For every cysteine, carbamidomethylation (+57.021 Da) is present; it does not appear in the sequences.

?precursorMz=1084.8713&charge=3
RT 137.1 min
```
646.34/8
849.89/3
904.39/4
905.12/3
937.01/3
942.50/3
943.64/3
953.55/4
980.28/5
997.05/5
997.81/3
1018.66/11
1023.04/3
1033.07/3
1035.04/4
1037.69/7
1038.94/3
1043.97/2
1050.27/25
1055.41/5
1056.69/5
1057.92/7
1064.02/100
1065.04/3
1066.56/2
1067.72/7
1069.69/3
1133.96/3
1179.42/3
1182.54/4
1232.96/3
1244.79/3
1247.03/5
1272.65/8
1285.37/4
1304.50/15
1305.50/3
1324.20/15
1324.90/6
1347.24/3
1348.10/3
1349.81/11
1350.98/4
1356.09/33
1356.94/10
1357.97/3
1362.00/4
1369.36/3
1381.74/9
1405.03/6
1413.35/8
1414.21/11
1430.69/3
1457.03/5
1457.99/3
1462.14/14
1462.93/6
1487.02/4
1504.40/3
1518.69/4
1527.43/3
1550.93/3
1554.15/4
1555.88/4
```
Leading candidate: SINIDPEKFAELVVM[Oxidation]SNPSKFEDAEDIAK
Estimated probability: 99%
PTMs: oxidation on M15; Formula: C143H226N34O50S; Calculated mass: 3251.5908 Da; Error: +0.4 ppm; Protein: Uncharacterized protein (NWMN_1196, A0A0H3KG60); Residues: 2-30; Species: Staphylococcus aureus; Order taken from the database: S1-I2, N3-I4, P6-A10, L12-V13, S16-N17, P18-K20, F21-D23, A24-D26, I27-K29
Labelled peaks: y(6) 646.34, y(27)(3+) 1018.66, y(9) 1037.69, y(19)(2+) 1069.69, b(11) 1244.79, b(23)(2+) 1304.50, y(12) 1349.81, y(12) iso1 1350.98, y(24)(2+) 1356.09, y(25)(2+) 1413.35, b(13) 1457.03, b(13) iso1 1457.99, b(26)(2+) 1462.14, y(14) 1550.93, b(14) 1555.88

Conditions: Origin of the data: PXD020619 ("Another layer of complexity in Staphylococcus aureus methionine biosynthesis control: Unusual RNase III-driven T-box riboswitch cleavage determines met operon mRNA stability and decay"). Species: Staphylococcus aureus subsp. aureus str. Newman. Conditions of this sample: strain: Newman; material: cells; medium: chemically defined medium without methionine; treatment: methionine addition after methionine deprivation; dose: 10 mM methionine; time: 60 min after methionine addition; method: Orbitrap Elite, label-free. Protein digestion was performed with trypsin. Fragmented using CID. Low-resolution MS/MS; allow 0.5 m/z on fragment masses.